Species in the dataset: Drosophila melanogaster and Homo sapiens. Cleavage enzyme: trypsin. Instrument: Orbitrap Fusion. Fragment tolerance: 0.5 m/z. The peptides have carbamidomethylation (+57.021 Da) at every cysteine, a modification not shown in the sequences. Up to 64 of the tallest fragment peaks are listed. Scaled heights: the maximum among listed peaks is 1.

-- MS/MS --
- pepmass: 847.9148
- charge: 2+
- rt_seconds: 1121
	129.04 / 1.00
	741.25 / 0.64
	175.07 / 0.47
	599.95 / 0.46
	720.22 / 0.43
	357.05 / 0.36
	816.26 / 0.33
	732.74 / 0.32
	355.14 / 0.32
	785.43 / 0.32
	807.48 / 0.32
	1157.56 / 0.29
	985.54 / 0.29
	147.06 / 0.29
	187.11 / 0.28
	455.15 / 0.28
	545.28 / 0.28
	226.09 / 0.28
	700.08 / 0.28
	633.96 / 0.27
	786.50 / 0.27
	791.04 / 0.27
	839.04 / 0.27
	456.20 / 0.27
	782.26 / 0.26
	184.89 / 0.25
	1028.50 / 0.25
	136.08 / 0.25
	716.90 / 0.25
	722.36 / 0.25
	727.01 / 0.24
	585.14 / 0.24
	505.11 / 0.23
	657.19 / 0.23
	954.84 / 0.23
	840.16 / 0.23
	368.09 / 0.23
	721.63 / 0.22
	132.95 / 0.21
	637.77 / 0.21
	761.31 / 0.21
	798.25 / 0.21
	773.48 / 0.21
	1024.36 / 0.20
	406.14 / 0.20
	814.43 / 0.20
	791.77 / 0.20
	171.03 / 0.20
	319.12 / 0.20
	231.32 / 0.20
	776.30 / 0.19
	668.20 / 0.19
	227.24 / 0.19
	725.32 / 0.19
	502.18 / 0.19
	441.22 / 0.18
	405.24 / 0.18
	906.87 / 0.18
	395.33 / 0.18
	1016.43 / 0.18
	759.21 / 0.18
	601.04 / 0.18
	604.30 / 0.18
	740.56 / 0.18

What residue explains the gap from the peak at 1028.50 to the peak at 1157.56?
Gap of 129.06 observed, consistent with residue mass 129.04 for glutamate (E).

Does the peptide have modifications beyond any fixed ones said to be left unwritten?
Nope.

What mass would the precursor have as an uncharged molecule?
Neutral mass: 1693.815 Da; formula: (m/z − 1.00728) × 2.

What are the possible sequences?
ITCYETWHVVSTAK
Estimated confidence: high

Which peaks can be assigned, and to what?
y1 = 147.06 | y3 = 319.12 | y4 = 406.14 | y5 = 505.11 | y6 = 604.30 | y7 = 741.25 | y9 = 1028.50 | y10 = 1157.56 | y1-18 = 129.04 | b3-18 = 357.05 | a2 = 187.11 | p-18^2 = 839.04 | imm Y = 136.08

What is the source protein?
FI19420p1 (Dmel\CG1737, Q9VZ00, Drosophila melanogaster), residues 777 to 790 (shared; other genes: 2).